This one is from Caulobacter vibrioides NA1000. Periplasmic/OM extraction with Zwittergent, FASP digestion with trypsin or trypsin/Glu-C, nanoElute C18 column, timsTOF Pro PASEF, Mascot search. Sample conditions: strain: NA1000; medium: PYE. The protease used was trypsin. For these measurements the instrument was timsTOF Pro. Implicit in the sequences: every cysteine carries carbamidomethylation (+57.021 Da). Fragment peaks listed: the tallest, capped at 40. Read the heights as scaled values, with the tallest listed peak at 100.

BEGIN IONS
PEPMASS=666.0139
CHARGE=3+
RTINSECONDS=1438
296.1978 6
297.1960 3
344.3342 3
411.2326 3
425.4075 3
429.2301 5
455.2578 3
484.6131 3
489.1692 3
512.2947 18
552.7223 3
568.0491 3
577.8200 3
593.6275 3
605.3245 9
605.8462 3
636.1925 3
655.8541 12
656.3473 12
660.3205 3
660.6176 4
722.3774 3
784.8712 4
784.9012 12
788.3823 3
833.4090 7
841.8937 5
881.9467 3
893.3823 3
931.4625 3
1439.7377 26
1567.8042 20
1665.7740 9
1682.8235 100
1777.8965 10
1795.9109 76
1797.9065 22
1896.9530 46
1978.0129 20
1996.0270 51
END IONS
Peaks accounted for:
296.1978: b3-H2O
429.2301: b4
455.2578: y7-NH3^2+
512.2947: y8^2+
605.3245: y10^2+
655.8541: y11^2+
656.3473: y5-NH3
784.8712: b14-NH3^2+
833.4090: y14-NH3^2+
1439.7377: y12
1567.8042: y13
1665.7740: y14-NH3
1682.8235: y14
1777.8965: y15-H2O
1795.9109: y15
1896.9530: y16
1996.0270: parent
Leading candidate: VTIDQETGEPRPYVHVR
Certainty: 0.99
Modifications: none
Mass error: +1.2 ppm
Intensity explained: 78%
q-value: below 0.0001
Organism: Caulobacter vibrioides